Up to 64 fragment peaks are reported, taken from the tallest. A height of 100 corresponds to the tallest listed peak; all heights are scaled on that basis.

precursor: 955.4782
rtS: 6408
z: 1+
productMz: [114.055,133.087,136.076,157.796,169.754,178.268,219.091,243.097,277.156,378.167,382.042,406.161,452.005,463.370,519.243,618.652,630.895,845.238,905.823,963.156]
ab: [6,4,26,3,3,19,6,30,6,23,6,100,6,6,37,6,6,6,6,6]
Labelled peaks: 114.055 b1; 136.076 immonium Y; 243.097 b2; 277.156 internal YL; 378.167 a3; 406.161 b3; 519.243 b4
Rank 1: [Acetyl]-AEYLASIF
Confidence in the match: 0.80
Alternative assignments: [Acetyl]-AEYLASLF (confidence 0.15)
I/L variants: identical fragment masses.

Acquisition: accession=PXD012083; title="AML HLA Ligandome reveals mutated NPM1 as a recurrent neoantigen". The sample material stems from Homo sapiens. Experimental condition: clinical group: acute myeloid leukemia; extract: HLA-bound peptides (immunoprecipitation). No digest: the peptides were measured without adding a protease. Precursor fragmentation: HCD.